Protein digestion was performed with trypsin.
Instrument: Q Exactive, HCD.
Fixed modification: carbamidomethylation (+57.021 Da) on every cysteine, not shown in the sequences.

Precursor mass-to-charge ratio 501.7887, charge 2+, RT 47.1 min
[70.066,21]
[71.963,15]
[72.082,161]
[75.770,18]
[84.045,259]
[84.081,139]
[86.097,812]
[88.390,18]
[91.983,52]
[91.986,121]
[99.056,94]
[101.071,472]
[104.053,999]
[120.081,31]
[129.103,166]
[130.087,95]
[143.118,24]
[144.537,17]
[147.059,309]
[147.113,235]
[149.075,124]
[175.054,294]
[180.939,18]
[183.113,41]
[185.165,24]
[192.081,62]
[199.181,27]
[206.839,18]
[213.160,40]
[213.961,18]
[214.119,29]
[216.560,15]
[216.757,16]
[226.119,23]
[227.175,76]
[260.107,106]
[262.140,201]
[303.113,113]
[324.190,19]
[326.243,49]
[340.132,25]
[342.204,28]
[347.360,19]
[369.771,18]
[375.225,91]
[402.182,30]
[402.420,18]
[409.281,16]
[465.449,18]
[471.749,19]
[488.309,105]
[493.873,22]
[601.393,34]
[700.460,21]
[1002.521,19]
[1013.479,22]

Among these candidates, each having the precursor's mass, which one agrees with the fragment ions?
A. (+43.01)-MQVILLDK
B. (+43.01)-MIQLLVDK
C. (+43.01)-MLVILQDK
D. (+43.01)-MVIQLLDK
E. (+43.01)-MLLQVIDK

Answer: A
The matched b and y ions number 9 for A, 3 for B, 3 for C, 5 for D and 4 for E.

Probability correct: 0.90
Annotated peaks:
- imm V, 72.08
- imm Q-17, 84.05
- imm K-17, 84.08
- imm L/I, 86.10
- imm Q, 101.07
- imm M, 104.05
- y1-18, 129.10
- y1-17, 130.09
- a1, 147.06
- y1, 147.11
- b1, 175.05
- internal VI-28, 185.17
- internal IL-28, 199.18
- internal VI, 213.16
- internal IL, 227.18
- y2, 262.14
- b2, 303.11
- internal VIL, 326.24
- internal LLD, 342.20
- y3, 375.23
- b3, 402.18
- y4, 488.31
- y5, 601.39
- y6, 700.46